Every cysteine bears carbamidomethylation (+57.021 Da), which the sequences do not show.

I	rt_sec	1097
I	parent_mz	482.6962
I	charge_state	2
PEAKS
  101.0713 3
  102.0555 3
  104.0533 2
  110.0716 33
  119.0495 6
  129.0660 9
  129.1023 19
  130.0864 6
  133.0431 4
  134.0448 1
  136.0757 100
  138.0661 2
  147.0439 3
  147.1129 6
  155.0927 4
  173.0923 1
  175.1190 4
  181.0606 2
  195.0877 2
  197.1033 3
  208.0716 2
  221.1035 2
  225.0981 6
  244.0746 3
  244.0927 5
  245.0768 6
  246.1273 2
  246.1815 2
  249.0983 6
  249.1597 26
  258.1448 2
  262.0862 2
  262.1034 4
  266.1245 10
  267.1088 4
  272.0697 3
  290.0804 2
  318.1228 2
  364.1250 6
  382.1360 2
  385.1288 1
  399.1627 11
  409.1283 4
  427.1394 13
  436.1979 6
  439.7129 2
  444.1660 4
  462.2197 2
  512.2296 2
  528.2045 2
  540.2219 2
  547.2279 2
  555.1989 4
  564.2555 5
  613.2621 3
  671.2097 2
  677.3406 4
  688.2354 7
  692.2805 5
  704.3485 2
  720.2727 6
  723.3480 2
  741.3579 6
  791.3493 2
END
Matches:
- YICEHQD (highly likely)
Modifications: only the fixed ones | Calculated monoisotopic mass: 963.3756 Da | Precursor error: +2.3 ppm | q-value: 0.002 | Protein match: Albumin (ALB, P35747) | Location: 286-292 | Organism: Equus caballus | Specificity: one end was not made by the enzyme | Stretches of unproven order: Y1-I2
Annotation: y1 at 134.04, y2 at 262.10, y3 at 399.16, y4 at 528.20, y5 at 688.24, y2-H2O at 244.09, y2-NH3 at 245.08, y3-NH3 at 382.14, y5-NH3 at 671.21, a2 at 249.16, internal EH-H2O at 249.10, internal CE-CO at 262.09, internal HQ at 266.12, internal EH at 267.11, internal CE-H2O at 272.07, internal CE at 290.08, internal CEH-H2O at 409.13, internal CEH at 427.14, internal ICEH at 540.22, internal CEHQ at 555.20, imm. Q at 101.07, imm. E at 102.06, imm. H at 110.07, imm. C(cam) at 133.04, imm. Y at 136.08

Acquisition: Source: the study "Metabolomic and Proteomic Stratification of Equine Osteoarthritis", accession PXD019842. Origin (species): Equus caballus. Conditions of this sample: material: synovial fluid; extract: native (no depletion). The digest was prepared with trypsin. The data come from Q Exactive.